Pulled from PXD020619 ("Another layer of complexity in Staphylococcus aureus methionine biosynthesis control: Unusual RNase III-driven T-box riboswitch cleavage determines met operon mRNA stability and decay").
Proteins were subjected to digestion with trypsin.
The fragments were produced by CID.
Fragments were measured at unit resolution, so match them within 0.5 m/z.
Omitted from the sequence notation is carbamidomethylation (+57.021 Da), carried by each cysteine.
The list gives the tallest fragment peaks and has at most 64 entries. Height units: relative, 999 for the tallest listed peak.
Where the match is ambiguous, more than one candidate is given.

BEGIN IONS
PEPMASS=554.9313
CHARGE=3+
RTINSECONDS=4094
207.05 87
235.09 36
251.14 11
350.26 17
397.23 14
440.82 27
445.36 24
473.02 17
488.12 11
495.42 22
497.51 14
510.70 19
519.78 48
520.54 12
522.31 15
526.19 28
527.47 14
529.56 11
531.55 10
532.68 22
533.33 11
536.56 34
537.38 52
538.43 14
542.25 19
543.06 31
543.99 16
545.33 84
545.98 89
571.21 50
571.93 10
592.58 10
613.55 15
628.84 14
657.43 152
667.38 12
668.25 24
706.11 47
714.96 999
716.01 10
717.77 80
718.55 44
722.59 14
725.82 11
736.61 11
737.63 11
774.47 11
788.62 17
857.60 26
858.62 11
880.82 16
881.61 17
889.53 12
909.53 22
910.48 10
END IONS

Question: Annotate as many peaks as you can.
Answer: 714.96 [y12++], 657.43 [y11++], 207.05 [a2], 706.11 [y12-H2O++], 235.09 [b2], 526.19 [y13+++], 495.42 [y4]

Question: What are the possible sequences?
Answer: SFDGDYKQNINSFK
Confidence: 99%
Close rivals: none

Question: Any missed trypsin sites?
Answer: After K7; 1 in total.

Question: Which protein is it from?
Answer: Ferrichrome ABC transporter lipoprotein (NWMN_2078, A0A0H3K9U6), residues 145 to 158.